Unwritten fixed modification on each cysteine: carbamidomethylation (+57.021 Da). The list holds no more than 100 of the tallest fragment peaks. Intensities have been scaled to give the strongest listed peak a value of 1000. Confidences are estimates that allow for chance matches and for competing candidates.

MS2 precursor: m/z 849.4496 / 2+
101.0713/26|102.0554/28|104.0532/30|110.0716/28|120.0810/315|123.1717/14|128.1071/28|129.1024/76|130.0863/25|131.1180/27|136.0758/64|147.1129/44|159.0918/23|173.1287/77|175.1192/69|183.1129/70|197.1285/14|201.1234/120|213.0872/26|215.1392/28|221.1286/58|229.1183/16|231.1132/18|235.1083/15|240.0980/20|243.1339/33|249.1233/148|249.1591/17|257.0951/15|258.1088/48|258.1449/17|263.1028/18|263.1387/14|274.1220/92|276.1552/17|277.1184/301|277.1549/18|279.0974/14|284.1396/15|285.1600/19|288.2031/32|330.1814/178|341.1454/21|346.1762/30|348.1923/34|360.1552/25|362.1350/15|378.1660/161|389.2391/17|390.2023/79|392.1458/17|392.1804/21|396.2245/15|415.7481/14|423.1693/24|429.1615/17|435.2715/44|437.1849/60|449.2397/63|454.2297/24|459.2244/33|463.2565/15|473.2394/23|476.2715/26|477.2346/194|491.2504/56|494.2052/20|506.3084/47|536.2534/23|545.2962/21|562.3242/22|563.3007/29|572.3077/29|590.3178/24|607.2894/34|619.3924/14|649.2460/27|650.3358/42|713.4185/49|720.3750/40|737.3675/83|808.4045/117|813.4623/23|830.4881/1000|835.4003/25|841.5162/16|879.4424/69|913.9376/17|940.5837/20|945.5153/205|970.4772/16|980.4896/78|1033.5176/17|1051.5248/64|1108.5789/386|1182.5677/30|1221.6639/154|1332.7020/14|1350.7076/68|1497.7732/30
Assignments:
175.12	y1 +R
288.20	y2 +L
435.27	y3 +F
506.31	y4 +A
619.39	y5 +L
830.49	y7 +PN
415.75	y7++
945.52	y8 +D
1108.58	y9 +Y
1221.66	y10 +I
1350.71	y11 +E
1497.77	y12 +F
201.12	b2 +VT
348.19	b3 +F
477.23	b4 +E
590.32	b5 +I
813.46	y7-NH3
1332.70	y11-H2O
183.11	b2-H2O
330.18	b3-H2O
459.22	b4-H2O
572.31	b5-H2O
173.13	a2
449.24	a4
562.32	a5
213.09	int. DP
215.14	int. EI-CO
221.13	int. TF-CO
231.11	int. TF-H2O
243.13	int. EI
249.12	int. TF
249.16	int. IY-CO
277.12	int. FE
277.15	int. IY
279.10	int. YD
360.16	int. TFE-H2O
378.17	int. TFE
390.20	int. FEI
392.18	int. IYD
396.22	int. PNLA
491.25	int. TFEI
102.06	imm. E
120.08	imm. F
136.08	imm. Y
Proposed peptide: VTFEIYDPNLAFLR
How sure: confident
Modifications: none
Formula: C81H120N18O22
Cleavages seen: 11 of 13
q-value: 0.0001
Neutral mass: 1696.885 Da
Order taken from the database: V1-T2, P8-N9

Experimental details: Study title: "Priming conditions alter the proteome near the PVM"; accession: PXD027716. The sample comes from Mus musculus. Sample conditions: strain: T. gondii ME49 expressing GFP and luciferase; material: bone marrow-derived dendritic cells; treatment: Toxoplasma gondii infection; time: 2 h post-infection. Proteins were digested with trypsin. Spectra were acquired by HCD fragmentation; the instrument was Q Exactive HF.